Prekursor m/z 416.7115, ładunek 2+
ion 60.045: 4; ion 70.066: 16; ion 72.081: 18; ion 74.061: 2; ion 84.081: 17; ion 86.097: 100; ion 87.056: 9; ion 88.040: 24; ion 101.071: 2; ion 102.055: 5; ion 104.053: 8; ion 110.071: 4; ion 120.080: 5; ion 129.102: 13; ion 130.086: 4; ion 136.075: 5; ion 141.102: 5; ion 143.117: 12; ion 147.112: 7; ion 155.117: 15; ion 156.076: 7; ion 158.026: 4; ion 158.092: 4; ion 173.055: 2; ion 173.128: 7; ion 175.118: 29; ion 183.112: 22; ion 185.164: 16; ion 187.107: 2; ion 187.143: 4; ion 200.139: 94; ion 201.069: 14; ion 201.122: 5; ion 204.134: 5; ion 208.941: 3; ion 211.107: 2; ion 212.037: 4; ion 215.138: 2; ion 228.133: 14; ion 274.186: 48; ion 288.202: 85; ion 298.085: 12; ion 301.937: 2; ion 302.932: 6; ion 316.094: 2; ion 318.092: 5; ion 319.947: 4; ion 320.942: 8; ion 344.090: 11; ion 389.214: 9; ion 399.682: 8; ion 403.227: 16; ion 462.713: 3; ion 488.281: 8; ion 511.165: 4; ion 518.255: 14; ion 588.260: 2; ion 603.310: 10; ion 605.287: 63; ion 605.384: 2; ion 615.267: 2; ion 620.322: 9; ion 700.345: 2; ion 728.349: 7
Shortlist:
1. NLSDDLR, 0.99
Chemical formula: C33H57N11O14; Mass error: -0.2 ppm; Matched intensity: 58%; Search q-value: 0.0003; Protein's organism: Saccharomyces cerevisiae; Stretches of unproven order: N1-L2
Marked peaks: immonium S at 60.05, immonium L/I at 86.10, a1 at 87.06, immonium D at 88.04, y1-NH3 at 158.09, int. LS-CO at 173.13, y1 at 175.12, int. LS-H2O at 183.11, a2 at 200.14, int. LS at 201.12, b2-NH3 at 211.11, b2 at 228.13, y2 at 288.20, int. SDD at 318.09, y3 at 403.23, y4 at 518.26, y5-NH3 at 588.26, y5 at 605.29

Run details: The sample is from Saccharomyces cerevisiae. Sample conditions: material: whole cell lysate, affinity pulldown eluate; medium: YPD; time: mid-exponential phase. The peptides result from digestion with trypsin. Instrument | Q Exactive.